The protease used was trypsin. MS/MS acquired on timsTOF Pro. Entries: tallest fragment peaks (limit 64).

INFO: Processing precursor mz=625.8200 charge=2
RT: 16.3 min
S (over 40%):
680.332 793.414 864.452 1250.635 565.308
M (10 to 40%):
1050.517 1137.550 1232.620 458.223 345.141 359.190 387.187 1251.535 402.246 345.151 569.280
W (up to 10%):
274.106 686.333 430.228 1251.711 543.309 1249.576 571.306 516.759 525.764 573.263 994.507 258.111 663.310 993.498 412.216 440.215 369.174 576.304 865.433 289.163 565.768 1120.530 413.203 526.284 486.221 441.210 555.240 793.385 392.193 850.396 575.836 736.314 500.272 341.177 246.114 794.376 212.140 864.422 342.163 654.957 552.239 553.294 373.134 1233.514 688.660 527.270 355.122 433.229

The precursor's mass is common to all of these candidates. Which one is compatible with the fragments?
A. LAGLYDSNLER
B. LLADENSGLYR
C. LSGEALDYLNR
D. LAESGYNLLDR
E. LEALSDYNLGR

The answer is C. Matching the b and y ions to the spectrum gives 2 for A, 2 for B, 15 for C, 4 for D and 2 for E.

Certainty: very strong, 99%
Fragment annotation: y_2 = 289.16, y_3 = 402.25, y_4 = 565.31, y_5 = 680.33, y_6 = 793.41, y_7 = 864.45, y_8 = 993.50, y_9 = 1050.52, y_9(2+) = 525.76, y_10 = 1137.55, y_10(2+) = 569.28, b_4 = 387.19, b_5 = 458.22, b_6 = 571.31, b_7 = 686.33, y_5-NH3 = 663.31, y_9-H2O(2+) = 516.76, y_10-NH3 = 1120.53, b_4-H2O = 369.17, b_5-H2O = 440.22, b_6-H2O = 553.29, a_4 = 359.19, a_5 = 430.23, a_6 = 543.31, prec = 1250.64, int(SGEA) = 345.14, y_8 13C = 994.51